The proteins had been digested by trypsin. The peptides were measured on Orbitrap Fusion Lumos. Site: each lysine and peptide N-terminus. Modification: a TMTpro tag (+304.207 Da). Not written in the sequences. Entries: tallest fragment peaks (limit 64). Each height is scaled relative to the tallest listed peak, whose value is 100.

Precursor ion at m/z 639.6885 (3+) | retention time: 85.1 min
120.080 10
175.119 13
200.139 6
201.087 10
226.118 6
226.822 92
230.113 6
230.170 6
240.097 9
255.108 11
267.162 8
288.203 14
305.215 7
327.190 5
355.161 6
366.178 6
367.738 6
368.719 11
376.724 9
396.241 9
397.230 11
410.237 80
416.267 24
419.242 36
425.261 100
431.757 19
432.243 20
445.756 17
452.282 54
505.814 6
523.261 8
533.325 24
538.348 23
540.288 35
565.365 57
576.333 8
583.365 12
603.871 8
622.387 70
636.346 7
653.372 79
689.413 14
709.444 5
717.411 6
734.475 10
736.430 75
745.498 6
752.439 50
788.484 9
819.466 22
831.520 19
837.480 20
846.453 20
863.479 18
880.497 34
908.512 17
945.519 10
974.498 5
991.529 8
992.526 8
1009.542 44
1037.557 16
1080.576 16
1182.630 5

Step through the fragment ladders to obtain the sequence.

The precursor has m/z 639.6885 and charge 3+, which gives a neutral mass of 1916.044 Da.

In the y series, reading runs from the C-terminus and begins at water plus a proton (19.018):
y1 175.119: +156.101 = R
y2 288.203: +113.084 = L/I
y3 425.261: +137.058 = H
y4 540.288: +115.027 = D
y5 653.372: +113.084 = L/I
y6 752.439: +99.067 = V
y7 880.497: +128.058 = Q
y8 1009.542: +129.045 = E
y9 1080.576: +71.034 = A
Final y -> MH+: 836.47 = a gap (residues unknown)

For the b series, read from the N-terminus and start from a proton (1.007):
b1 452.282: +451.275 = F with the terminal +304.21
b2 565.365: +113.083 = L/I
b3 622.387: +57.022 = G
b4 736.430: +114.043 = N
b5 837.480: +101.050 = T
b6 908.512: +71.032 = A
b7 1037.557: +129.045 = E

Matched to FLGNTAEQVIDHLR, 1916.044 Da calc. These steps cannot tell L from I.

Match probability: 0.99
Fragment ions:
- 120.08: immonium F
- 175.12: y1
- 201.09: int. AE
- 288.20: y2
- 305.22: intact tag
- 327.19: y5++
- 366.18: int. IDH
- 376.72: y6++
- 425.26: y3
- 432.24: y7-NH3++
- 452.28: b1
- 523.26: y4-NH3
- 540.29: y4
- 565.37: b2
- 622.39: b3
- 636.35: y5-NH3
- 653.37: y5
- 736.43: b4
- 752.44: y6
- 819.47: b5-H2O
- 837.48: b5
- 863.48: y7-NH3
- 880.50: y7
- 908.51: b6
- 991.53: y8-H2O
- 992.53: y8-H2O isotope
- 1009.54: y8
- 1037.56: b7
- 1080.58: y9